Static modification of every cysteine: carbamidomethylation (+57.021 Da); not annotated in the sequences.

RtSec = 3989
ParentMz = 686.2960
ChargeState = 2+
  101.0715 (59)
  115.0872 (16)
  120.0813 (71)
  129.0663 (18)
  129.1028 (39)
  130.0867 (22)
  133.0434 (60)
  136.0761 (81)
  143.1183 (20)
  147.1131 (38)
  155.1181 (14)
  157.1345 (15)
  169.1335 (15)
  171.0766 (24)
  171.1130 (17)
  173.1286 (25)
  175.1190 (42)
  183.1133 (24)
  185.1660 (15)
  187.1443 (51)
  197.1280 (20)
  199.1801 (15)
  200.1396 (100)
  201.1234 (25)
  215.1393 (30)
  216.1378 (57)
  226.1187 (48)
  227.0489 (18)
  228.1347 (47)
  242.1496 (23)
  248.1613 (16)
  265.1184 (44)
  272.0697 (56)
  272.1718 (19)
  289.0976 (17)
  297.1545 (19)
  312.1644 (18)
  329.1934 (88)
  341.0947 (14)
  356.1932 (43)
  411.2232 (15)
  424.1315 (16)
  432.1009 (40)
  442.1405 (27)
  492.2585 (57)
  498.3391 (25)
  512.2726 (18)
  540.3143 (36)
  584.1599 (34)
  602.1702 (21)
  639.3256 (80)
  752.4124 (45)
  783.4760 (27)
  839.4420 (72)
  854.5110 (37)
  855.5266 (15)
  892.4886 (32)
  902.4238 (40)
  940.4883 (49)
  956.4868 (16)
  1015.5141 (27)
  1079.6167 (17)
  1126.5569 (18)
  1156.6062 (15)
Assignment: CQ(-nh3)CTSLFYGPR
Confidence: leaning, 75%
Precursor neutral mass: 1370.577 Da
Fragment ions:
| m/z | ion |
|---|---|
| 175.12 | y1 |
| 272.17 | y2 |
| 329.19 | y3 |
| 492.26 | y4 |
| 639.33 | y5 |
| 752.41 | y6 |
| 839.44 | y7 |
| 940.49 | y8 |
| 272.07 | b2 |
| 432.10 | b3 |
| 312.16 | y3-NH3 |
| 411.22 | y7-H2O^2 |
| 602.17 | b5-H2O |
| 133.04 | a1 |
| 120.08 | immonium F |
| 136.08 | immonium Y |

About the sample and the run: Organisms in this study: Homo sapiens and Mus musculus. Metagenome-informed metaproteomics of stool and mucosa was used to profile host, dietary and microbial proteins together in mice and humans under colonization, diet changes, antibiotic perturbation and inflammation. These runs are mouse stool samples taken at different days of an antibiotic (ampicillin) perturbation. Proteolytic enzyme: trypsin. Acquired with HCD fragmentation.